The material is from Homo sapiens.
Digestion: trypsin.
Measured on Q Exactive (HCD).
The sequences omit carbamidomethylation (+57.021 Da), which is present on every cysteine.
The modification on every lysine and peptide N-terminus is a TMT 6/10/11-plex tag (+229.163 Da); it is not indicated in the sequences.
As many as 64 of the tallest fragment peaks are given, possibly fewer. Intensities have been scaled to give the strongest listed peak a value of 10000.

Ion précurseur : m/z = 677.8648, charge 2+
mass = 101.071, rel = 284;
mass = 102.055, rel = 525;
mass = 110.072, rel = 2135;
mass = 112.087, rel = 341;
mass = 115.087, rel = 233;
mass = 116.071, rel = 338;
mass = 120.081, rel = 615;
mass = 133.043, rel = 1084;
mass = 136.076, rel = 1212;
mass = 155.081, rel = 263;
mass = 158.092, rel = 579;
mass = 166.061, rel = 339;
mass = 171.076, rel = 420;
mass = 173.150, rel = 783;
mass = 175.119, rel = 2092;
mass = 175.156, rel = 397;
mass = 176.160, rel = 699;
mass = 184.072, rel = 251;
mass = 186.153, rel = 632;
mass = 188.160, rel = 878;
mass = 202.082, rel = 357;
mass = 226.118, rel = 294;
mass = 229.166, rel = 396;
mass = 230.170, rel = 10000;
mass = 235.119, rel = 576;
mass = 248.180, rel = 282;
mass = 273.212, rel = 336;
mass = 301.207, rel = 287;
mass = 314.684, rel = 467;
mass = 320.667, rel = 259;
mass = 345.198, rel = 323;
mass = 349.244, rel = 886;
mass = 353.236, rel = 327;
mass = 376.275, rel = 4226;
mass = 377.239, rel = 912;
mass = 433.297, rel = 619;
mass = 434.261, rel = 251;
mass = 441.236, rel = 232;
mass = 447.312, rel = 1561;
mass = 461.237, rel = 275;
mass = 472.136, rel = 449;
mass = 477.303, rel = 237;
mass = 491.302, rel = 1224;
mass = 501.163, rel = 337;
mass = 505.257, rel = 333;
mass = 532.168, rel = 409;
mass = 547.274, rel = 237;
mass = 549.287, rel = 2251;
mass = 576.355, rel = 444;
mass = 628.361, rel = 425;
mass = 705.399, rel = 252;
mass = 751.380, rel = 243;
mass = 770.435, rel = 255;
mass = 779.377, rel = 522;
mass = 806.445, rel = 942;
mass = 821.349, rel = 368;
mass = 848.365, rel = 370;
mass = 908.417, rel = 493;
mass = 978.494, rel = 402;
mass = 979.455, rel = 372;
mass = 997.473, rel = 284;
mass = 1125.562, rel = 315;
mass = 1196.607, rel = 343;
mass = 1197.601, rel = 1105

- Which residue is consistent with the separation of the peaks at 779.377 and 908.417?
  Between the peaks lies a gap of 129.040, matching glutamate (E), for which the residue mass is 129.043.

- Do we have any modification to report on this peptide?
  No.

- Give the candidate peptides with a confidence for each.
  * FGDTEEAK: 99%

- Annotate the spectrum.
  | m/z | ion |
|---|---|
| 230.170 | tag ion |
| 376.275 | y1 |
| 549.287 | b3 |
| 447.312 | y2 |
| 806.445 | y5 |
| 377.239 | b1 |
| 349.244 | a1 |
| 120.081 | Imm-F |
| 102.055 | Imm-E |
| 779.377 | b5 |
| 908.417 | b6 |
| 576.355 | y3 |
| 978.494 | y7 |
| 979.455 | b7 |
| 461.237 | y6^2+ |
| 705.399 | y4 |
| 434.261 | b2 |
| 751.380 | a5 |